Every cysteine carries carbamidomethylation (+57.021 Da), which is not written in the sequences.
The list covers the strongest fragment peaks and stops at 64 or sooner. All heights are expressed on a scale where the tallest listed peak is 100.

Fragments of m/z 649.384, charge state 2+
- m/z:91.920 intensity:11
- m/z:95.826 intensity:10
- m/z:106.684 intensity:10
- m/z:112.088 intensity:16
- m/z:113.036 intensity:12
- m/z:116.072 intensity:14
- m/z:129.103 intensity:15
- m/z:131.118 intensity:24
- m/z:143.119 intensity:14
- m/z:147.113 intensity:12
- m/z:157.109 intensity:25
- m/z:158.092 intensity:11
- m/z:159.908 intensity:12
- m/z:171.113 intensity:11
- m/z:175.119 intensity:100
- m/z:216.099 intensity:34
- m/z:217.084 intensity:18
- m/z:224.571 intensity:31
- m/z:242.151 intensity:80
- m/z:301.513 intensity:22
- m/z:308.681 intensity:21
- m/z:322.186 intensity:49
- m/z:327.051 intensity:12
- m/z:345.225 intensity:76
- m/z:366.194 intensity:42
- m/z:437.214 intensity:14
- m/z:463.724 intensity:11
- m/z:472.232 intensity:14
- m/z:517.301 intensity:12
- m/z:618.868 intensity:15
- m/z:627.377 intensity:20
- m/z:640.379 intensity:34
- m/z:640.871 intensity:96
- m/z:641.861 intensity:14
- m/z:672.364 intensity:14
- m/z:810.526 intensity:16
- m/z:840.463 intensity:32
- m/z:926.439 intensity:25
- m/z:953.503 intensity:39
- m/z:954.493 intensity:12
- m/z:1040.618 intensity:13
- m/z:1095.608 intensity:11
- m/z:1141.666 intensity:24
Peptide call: RTTELAPALVAR (near certain, 99%)
Theoretical neutral mass: 1296.7514 Da; Backbone bonds with an ion: 6 of 11
Explained peaks: 112.088 is Imm-R-NH3, 157.109 is y1-H2O, 158.092 is y1-NH3, 175.119 is y1, 345.225 is y3, 640.379 is precursor-H2O^2, 640.871 is precursor-NH3^2, 810.526 is y8, 840.463 is b8, 1040.618 is y10, 1141.666 is y11

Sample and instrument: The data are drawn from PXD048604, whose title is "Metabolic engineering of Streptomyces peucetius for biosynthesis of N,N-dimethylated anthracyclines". The analysed material came from Streptomyces peucetius subsp. caesius. Proteolysis: trypsin. Tandem mass spectra were obtained on Q Exactive HF by means of HCD fragmentation.